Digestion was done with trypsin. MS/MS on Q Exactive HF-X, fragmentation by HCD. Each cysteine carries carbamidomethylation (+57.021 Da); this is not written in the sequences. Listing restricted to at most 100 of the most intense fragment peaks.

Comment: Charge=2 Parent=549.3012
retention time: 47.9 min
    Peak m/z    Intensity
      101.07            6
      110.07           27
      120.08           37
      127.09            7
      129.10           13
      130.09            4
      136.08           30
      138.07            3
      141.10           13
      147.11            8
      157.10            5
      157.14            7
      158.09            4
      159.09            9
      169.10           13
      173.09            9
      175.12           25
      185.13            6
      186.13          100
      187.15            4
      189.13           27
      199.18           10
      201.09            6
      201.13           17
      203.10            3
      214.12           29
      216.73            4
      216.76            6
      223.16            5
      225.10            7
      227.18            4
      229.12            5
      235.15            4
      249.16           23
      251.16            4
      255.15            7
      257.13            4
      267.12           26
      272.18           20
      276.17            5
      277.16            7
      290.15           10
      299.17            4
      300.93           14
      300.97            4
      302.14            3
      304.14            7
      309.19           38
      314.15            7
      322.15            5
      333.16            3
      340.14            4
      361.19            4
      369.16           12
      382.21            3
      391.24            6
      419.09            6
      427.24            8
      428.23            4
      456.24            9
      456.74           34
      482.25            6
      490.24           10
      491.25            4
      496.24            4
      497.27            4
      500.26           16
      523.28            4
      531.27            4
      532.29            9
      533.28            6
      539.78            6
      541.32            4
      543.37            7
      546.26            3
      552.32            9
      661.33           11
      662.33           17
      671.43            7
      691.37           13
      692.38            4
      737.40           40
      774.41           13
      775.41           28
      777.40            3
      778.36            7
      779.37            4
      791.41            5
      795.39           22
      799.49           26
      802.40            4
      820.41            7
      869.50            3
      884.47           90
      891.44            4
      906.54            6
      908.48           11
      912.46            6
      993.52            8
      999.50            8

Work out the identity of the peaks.
imm(Q) at 101.07 | imm(F) at 120.08 | imm(Y) at 136.08 | y1-NH3 at 158.09 | y1 at 175.12 | a2 at 186.13 | b2 at 214.12 | y2 at 276.17 | b3 at 361.19 | y4 at 552.32 | y6 at 737.40 | y7 at 884.47

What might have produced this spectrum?
NVFGQYLTR [fairly high, 95%]
Further peaks fit a co-eluting peptide: WIQQAILAR (2+), giving b3 at 428.23 | y5 at 543.37 | y6 at 671.43 | y7 at 799.49